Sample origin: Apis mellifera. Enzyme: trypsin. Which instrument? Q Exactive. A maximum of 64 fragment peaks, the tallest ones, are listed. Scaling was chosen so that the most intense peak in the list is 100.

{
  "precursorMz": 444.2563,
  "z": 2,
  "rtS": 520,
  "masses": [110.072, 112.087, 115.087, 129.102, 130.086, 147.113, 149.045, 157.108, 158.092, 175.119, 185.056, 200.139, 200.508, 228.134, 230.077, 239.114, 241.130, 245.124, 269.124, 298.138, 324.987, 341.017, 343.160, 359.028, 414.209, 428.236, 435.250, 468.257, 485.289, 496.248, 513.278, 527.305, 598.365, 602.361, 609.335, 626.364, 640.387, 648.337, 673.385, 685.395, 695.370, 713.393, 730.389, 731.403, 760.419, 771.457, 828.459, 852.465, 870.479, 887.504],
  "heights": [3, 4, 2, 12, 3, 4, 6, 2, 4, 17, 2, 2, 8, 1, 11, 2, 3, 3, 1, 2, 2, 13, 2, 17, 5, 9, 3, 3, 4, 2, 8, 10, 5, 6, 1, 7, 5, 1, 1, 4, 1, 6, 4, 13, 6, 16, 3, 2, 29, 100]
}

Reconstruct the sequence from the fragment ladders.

Precursor at m/z 444.2563 and 2+, hence neutral mass 886.498 Da.

y series, C-terminal residue first, counted from water plus a proton (19.018):
y1 175.119: +156.101 = R
y? 602.361: +427.242 = a gap, not read here
y? 731.403: +129.042 = E
Remaining mass between the last y ion and MH+: 156.10 = R

With a proton (1.007) as the starting point, the b ladder from the N-terminus reads:
b? 414.209: +413.202 = a gap, not read here
b? 513.278: +99.069 = V
b? 626.364: +113.086 = L/I
b? 713.393: +87.029 = S
Difference between MH+ less water and the last b ion: 156.10 = R

b 414.209 plus y 602.361 differs from the neutral mass plus two protons by 128.06 = Q

Result: REQVLSR, 886.498 Da (calculated). Telling L from I takes more than these masses.

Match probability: 0.99
Peak identities: 175.119 = y1, 602.361 = y5, 731.403 = y6, 414.209 = b3, 513.278 = b4, 626.364 = b5, 713.393 = b6, 157.108 = y1-H2O, 158.092 = y1-NH3, 245.124 = y2-NH3, 269.124 = b2-NH3, 496.248 = b4-NH3, 609.335 = b5-NH3, 598.365 = a5, 685.395 = a6, 435.250 = parent-H2O²⁺, 887.504 = parent, 112.087 = imm R-NH3